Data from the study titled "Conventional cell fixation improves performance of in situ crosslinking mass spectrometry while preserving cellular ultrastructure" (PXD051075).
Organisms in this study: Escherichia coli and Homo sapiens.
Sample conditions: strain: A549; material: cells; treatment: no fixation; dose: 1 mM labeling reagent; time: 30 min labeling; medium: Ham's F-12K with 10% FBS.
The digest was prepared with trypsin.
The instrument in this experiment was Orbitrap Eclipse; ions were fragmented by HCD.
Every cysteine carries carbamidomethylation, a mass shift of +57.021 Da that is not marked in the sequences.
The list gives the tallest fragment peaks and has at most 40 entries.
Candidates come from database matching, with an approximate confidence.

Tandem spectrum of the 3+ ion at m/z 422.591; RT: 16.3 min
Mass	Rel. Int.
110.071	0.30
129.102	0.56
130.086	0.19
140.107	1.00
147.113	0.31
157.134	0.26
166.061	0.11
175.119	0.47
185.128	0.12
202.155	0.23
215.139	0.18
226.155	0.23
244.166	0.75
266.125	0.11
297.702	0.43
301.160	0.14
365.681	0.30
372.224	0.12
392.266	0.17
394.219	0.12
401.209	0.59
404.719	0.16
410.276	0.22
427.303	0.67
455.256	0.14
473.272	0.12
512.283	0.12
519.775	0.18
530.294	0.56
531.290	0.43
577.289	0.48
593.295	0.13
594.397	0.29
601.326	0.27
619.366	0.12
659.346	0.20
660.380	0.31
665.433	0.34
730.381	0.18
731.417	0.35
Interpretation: K[Propionyl]PKK[Propionyl]AAGGATPK
Chance of being right: 0.75
Other contenders: KPK[Propionyl]K[Propionyl]AAGGATPK, probability 0.10
The fragments leave the site open.
Protein match: Histone H1.2 (H1-2, P16403)
Measured neutral mass: 1264.751 Da
Fragment annotation (best match): 129.102 -> y1-H2O, 130.086 -> y1-NH3, 147.113 -> y1, 157.134 -> a1, 226.155 -> y2-H2O, 244.166 -> y2, 297.702 -> b4++, 392.266 -> b3-H2O, 410.276 -> b3, 473.272 -> y5, 512.283 -> y6-H2O, 530.294 -> y6, 594.397 -> b4, 601.326 -> y7, 665.433 -> b5